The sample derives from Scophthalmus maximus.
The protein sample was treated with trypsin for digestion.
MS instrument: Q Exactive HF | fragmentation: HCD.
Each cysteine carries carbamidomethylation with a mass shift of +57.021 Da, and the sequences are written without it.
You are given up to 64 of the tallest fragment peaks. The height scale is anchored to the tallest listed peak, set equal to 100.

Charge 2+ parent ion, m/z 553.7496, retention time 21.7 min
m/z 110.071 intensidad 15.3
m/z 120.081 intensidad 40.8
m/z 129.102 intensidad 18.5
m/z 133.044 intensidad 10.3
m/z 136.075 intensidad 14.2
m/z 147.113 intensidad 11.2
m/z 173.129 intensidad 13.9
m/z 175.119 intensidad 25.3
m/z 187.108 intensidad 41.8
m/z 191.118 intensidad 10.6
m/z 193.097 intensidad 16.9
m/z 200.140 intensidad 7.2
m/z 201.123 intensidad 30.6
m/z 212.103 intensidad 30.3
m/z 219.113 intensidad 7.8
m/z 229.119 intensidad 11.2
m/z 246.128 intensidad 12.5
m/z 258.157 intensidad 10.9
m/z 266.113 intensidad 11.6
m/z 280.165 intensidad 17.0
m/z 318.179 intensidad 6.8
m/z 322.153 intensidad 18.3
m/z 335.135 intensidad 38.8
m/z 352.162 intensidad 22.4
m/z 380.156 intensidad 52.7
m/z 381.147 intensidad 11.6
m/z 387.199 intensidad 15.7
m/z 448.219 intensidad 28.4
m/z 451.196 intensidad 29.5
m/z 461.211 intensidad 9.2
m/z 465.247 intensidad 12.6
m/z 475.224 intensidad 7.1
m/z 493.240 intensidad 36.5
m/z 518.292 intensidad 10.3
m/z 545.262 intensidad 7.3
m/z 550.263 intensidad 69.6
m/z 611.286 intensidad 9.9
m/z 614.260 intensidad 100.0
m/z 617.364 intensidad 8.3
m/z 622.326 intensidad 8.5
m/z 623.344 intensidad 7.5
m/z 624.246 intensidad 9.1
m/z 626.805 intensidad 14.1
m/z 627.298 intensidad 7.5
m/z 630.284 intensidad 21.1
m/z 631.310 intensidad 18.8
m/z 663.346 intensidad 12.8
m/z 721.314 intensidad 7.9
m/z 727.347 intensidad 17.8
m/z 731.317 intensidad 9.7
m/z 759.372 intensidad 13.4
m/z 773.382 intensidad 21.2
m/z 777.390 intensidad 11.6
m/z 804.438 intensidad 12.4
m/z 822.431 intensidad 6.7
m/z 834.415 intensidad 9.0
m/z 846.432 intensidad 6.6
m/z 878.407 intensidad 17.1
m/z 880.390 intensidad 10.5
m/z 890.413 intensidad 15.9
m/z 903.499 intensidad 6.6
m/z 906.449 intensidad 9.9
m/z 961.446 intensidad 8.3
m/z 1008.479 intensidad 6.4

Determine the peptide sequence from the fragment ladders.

From precursor m/z 553.7496 and charge 2+, the neutral mass comes to 1105.485 Da.

From a start of water plus a proton (19.018), the y ions read from the C-terminal end:
y1 175.119: +156.101 = R
y2 322.153: +147.034 = M(+15.99)
y3 451.196: +129.043 = E
y4 614.260: +163.064 = Y
y5 727.347: +113.087 = L/I
Last y ion to MH+: 379.14 = a gap, not read here

Take a proton (1.007) as the start and read the b series from the N-terminus:
b 266.113: +265.106 = a gap (could be H + Q, in either order)
b 380.156: +114.043 = N
b 493.240: +113.084 = L/I

These singly charged ions give only part of the sequence: {265.106}NLYEM(ox)R. Read L as L or I.

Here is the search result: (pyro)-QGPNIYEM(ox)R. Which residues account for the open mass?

(pyro)-QGP weighs 265.106, for the gap of 265.106.
Its calculated mass is 1105.486 Da, and the precursor gives 1105.485.

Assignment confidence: confident, 99%
Annotated peaks:
mz,ion
175.119,y1
322.153,y2
451.196,y3
614.260,y4
727.347,y5
266.113,b3
380.156,b4
493.240,b5
258.157,y2-64
387.199,y3-64
550.263,y4-64
663.346,y5-64
777.390,y6-64
461.211,y7-17^2
475.224,b5-18
352.162,a4
465.247,a5
136.075,immonium Y